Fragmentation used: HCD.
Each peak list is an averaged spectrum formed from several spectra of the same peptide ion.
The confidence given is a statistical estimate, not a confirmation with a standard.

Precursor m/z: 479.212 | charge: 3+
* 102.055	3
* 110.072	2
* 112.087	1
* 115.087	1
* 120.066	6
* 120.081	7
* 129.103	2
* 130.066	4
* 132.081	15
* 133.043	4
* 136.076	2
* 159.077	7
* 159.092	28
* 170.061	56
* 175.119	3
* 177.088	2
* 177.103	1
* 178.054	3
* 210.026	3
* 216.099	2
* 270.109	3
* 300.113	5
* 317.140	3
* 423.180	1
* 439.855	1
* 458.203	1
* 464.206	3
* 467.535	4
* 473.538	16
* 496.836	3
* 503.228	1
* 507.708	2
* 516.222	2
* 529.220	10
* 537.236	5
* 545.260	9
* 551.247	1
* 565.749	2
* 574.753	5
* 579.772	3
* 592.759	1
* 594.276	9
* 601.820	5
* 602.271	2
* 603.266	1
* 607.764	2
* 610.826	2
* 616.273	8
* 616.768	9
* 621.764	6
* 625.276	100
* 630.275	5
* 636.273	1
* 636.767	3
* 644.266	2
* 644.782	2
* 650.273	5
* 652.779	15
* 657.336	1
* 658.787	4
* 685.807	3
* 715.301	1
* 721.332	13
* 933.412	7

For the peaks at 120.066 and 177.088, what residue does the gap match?
Observed difference: 57.022. Matching residue: glycine (G). Residue mass: 57.021.

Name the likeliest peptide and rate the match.
WC[Carbamidomethyl]RPDC[Carbamidomethyl]RVEGT
Confidence in the match: 0.99

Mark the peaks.
102.055 (y1-H2O), 112.087 (immonium R-NH3), 120.066 (y1), 133.043 (immonium C(cam)), 159.077 (y2-H2O), 159.092 (immonium W), 177.088 (y2), 317.140 (int(C[Carbamidomethyl]R)), 458.203 (y8-H2O²⁺), 473.538 (precursor-NH3³⁺), 507.708 (b7-NH3²⁺), 516.222 (b7²⁺), 529.220 (int(C[Carbamidomethyl]RPD)), 545.260 (y9²⁺), 565.749 (b8²⁺), 616.273 (y10-H2O²⁺), 616.768 (y10-NH3²⁺), 621.764 (b9-NH3²⁺), 625.276 (y10²⁺), 630.275 (b9²⁺), 650.273 (b10-NH3²⁺), 658.787 (b10²⁺), 715.301 (b5), 721.332 (y6), 933.412 (y8)